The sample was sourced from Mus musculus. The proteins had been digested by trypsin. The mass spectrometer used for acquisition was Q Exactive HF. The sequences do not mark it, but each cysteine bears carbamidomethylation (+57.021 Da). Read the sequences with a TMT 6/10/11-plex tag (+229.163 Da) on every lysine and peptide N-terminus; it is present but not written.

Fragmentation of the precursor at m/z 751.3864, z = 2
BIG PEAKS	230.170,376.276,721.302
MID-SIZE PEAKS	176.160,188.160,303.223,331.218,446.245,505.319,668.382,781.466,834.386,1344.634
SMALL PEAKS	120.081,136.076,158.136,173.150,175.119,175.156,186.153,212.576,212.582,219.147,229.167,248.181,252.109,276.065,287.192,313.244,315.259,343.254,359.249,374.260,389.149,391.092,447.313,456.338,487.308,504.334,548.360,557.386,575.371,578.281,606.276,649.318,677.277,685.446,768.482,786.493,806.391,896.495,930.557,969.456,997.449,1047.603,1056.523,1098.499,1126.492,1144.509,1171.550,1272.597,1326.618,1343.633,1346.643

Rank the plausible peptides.
TN[Deamidated]CDLYEK (very strong)

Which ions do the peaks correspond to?
ion	m/z
imm Y	136.08
cleaved tag	230.17
internal-N[Deamidated]C	276.07
a1	303.22
b1	331.22
y1-NH3	359.25
y1	376.28
internal-CDL	389.15
internal-N[Deamidated]CD	391.09
b2	446.25
y2-H2O	487.31
y2	505.32
a3	578.28
b3	606.28
y3	668.38
b4	721.30
y4	781.47
a5	806.39
b5	834.39
y5	896.50
a6	969.46
b6	997.45
y6	1056.52
a7	1098.50
b7	1126.49
y7	1171.55

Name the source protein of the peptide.
Albumin (Alb, P07724), residues 414 to 421.